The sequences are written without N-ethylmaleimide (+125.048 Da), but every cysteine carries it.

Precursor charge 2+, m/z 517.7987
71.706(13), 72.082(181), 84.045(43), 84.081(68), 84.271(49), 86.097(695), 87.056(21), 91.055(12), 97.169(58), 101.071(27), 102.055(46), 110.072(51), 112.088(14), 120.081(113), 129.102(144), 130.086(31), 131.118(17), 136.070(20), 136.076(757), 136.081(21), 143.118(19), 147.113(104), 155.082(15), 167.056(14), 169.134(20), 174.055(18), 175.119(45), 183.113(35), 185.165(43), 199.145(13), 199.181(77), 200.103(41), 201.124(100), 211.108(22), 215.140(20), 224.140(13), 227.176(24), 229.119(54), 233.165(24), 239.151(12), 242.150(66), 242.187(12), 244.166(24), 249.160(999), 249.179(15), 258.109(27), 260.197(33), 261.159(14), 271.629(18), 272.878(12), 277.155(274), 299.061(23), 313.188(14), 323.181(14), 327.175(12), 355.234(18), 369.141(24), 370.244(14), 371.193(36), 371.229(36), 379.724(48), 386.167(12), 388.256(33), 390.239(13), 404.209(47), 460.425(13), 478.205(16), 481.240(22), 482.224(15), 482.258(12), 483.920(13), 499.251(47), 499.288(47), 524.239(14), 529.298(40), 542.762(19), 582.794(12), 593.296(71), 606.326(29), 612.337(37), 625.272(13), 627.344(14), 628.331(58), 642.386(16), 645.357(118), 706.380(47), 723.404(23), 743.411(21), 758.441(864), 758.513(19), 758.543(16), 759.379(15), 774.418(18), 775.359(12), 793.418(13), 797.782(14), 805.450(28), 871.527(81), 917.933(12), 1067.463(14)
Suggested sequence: YILQEQLK (very strong)
Theoretical neutral mass: 1033.5808 Da
Intensity explained: 72%
Protein's organism: Drosophila melanogaster
Order not fixed by the main ion series: Q4-E5
Marked peaks: Imm-E-H2O (84.045); Imm-K-NH3 (84.081); Imm-L/I (86.097); Imm-Q (101.071); Imm-E (102.055); y1-H2O+ (129.102); y1-NH3+ (130.086); Imm-Y (136.076); y1+ (147.113); IL-CO internal (199.181); IL internal (227.176); LQ internal (242.150); y2-H2O+ (242.187); a2+ (249.160); QE internal (258.109); y2+ (260.197); b2+ (277.155); y5++ (323.181); ILQ internal (355.234); y3-H2O+ (370.244); LQE internal (371.193); y3-NH3+ (371.229); y6++ (379.724); QEQ internal (386.167); y3+ (388.256); b3+ (390.239); LQEQ internal (499.251); y4-H2O+ (499.288); y5-H2O+ (627.344); y5-NH3+ (628.331); y5+ (645.357); y6+ (758.441); y7+ (871.527)

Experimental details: Sample species: Drosophila melanogaster. Recorded for this sample: strain: S2R+; material: cells; genotype: control knockdown (lacZ dsRNA). Digestion was done with trypsin. Run on Q Exactive Plus, fragmented with HCD.